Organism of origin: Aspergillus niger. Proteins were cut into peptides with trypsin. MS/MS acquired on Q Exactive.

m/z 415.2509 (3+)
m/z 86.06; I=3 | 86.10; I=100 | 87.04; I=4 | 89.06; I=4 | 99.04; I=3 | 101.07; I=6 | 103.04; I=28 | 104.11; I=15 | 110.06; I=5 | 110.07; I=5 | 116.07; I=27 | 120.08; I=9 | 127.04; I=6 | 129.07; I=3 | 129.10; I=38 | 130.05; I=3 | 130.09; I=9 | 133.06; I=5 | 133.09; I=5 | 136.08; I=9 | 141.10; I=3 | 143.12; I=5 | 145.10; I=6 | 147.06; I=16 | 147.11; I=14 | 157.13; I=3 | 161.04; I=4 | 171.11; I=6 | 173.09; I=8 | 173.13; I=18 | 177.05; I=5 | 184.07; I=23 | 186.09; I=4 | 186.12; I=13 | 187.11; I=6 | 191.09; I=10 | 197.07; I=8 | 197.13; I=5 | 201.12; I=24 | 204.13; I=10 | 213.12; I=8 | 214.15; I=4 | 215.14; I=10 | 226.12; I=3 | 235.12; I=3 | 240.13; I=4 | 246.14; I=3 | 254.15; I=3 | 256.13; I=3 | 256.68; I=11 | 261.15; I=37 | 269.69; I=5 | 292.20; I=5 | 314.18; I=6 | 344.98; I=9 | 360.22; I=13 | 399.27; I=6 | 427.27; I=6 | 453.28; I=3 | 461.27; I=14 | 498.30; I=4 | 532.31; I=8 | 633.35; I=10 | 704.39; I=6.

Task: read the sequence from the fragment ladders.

The neutral mass of the precursor (m/z 415.2509, 3+) is 1242.731 Da.

y ladder as read from the C-terminus, with water plus a proton (19.018) as the base:
y1 147.11: +128.09 = K
y2 204.13: +57.02 = G
y3 261.15: +57.02 = G
y4 360.22: +99.07 = V
y5 461.27: +101.05 = T
y6 532.31: +71.04 = A
y7 633.35: +101.04 = T
y8 704.39: +71.04 = A
From: last y ion; to: whole peptide (MH+); difference: 539.35 = a gap (residues unknown)

Reading from the N-terminal end, the b series starts at a proton (1.007):
b2 171.11: +170.10 = perhaps A + V, or G + L/I (order unknown)
b4 427.27: +256.16 = perhaps K + Q (order unknown)

From b 427.27, y 704.39 and the neutral mass: 113.09 = L/I

Sequence with mass gaps: (170.10 Da)(256.16 Da)LATATVGGK. L is written for L/I.

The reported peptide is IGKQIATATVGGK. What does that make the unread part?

170.10 Da is IG, whose residues add up to 170.106.
256.16 Da is KQ, whose residues add up to 256.154.
Peptide mass: 1242.730 Da (calculated).

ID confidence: 99%
Fragment assignments:
  147.11 y1
  204.13 y2
  261.15 y3
  360.22 y4
  461.27 y5
  532.31 y6
  633.35 y7
  704.39 y8
  171.11 b2
  427.27 b4
  129.10 y1-18
  130.09 y1-17
  186.12 y2-18
  187.11 y2-17
  141.10 b3-18^2+
  143.12 a2
  399.27 a4
  314.18 int GKQ
  86.10 imm. L/I
  101.07 imm. Q